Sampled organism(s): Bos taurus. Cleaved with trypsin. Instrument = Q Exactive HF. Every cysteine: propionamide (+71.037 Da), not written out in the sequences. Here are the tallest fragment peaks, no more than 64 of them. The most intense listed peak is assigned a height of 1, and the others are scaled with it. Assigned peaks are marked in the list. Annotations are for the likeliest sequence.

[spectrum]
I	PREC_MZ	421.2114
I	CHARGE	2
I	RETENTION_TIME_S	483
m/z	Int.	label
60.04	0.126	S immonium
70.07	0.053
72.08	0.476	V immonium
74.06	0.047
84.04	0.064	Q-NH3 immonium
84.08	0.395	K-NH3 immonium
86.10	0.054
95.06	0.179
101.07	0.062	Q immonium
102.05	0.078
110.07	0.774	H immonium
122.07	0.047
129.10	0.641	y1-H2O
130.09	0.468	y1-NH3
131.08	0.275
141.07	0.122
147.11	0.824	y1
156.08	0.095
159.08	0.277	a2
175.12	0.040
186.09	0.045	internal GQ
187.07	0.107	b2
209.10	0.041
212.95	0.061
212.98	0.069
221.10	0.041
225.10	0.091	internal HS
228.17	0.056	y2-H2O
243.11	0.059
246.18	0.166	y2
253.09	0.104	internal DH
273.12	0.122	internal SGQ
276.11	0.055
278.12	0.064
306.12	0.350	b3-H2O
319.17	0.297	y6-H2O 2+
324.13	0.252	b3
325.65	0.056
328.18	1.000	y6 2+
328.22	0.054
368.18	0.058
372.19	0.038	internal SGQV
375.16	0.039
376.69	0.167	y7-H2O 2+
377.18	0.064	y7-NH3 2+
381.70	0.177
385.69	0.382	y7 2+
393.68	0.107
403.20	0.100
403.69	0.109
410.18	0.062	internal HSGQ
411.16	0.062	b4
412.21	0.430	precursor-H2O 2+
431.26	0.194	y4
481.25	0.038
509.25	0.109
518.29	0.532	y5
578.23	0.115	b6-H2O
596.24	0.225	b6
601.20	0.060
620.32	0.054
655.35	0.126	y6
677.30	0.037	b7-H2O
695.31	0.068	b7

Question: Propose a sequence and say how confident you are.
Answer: ADHSGQVK, firm